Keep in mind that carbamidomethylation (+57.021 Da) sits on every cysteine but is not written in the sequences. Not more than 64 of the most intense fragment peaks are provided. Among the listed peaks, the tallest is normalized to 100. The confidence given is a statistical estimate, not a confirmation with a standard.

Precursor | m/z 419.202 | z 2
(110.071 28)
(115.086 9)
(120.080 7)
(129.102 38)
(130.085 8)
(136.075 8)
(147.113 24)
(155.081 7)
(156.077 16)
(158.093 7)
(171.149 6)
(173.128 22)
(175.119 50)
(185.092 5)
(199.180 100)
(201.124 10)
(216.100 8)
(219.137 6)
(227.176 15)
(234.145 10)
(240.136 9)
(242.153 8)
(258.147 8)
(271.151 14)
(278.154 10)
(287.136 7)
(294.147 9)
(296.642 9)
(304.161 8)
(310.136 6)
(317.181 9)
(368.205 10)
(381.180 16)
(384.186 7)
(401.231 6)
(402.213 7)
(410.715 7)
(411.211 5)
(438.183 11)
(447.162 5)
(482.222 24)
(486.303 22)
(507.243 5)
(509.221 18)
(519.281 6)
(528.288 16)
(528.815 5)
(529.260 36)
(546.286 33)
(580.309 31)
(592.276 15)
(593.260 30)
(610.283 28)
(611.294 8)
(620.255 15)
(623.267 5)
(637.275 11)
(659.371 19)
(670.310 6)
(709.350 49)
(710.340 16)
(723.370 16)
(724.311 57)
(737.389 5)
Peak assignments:
y6	724.311
y1-H2O	129.102
y1	147.113
a2	173.128
y4	509.221
y5-NH3	620.255
y5	637.275
y3	438.183
b2	201.124
y2	278.154
y1-NH3	130.085
Plausible peptides:
1) LSQACMK [0.99]
Modified residues: only the fixed ones
Chemical formula: C33H60N10O11S2
Calculated monoisotopic mass: 836.3884 Da
Explained intensity: 22%
Protein match: 3-hydroxyisobutyryl-CoA hydrolase, mitochondrial (HIBCH, Q2HJ73)
Neutral mass: 836.389 Da
Residues whose order the peaks leave open: none

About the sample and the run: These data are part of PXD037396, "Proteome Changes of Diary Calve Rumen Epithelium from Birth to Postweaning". Material from Bos taurus was analysed. Sample details: strain: Holstein; material: rumen epithelium. Proteolysis: trypsin. The peptide ions were fragmented by HCD; the mass spectrometer was Q Exactive HF.